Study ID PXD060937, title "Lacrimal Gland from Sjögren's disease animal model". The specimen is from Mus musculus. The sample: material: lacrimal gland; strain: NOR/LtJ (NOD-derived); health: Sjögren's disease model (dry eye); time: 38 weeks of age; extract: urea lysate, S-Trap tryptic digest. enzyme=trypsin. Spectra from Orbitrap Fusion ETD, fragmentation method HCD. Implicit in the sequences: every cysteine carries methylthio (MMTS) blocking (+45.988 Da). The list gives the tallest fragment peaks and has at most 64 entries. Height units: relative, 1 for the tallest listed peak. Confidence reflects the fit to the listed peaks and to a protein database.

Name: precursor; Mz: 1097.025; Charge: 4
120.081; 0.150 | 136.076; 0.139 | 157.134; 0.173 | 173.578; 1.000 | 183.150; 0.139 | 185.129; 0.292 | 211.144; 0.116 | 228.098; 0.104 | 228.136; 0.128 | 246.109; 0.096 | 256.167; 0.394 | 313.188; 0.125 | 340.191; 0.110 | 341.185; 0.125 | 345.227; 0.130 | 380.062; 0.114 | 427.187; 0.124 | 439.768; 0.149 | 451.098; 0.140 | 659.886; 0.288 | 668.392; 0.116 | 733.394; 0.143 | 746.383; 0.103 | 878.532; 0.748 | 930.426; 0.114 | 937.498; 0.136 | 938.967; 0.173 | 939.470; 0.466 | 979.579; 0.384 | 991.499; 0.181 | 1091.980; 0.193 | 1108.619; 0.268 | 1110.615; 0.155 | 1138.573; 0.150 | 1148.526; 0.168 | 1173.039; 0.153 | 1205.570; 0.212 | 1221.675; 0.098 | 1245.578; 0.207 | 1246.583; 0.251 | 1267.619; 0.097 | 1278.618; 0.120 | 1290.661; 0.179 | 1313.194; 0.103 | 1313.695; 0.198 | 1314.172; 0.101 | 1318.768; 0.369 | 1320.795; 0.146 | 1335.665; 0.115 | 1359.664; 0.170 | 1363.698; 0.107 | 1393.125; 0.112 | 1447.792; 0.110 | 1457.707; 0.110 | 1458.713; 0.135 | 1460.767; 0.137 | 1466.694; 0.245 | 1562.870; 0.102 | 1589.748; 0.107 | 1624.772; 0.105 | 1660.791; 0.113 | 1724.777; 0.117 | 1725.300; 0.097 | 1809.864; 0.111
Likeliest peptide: ALALTGNQGIEAAMDWLMEHEDDPDVDEPLETPLSHVLGR
P(correct): 90%
Modifications: none | Elemental formula: C189H294N50O66S2 | Calculated mass: 4384.0628 Da | Bonds covered: 10 of 39 | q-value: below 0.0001 | Neutral mass: 4384.071 Da | Order taken from the database: A1-L2, L4-D23, P24-D27, P29-L30, P33-L34, S35-V37, L38-R40
Peak identities:
345.227	y3
668.392	y6
878.532	y8
439.768	y8++
979.579	y9
1108.619	y10
1318.768	y12
659.886	y12++
1447.792	y13
937.498	y17++
185.129	b2
256.167	b3
1624.772	b16-H2O
157.134	a2
340.191	internal EPL
427.187	internal DPDV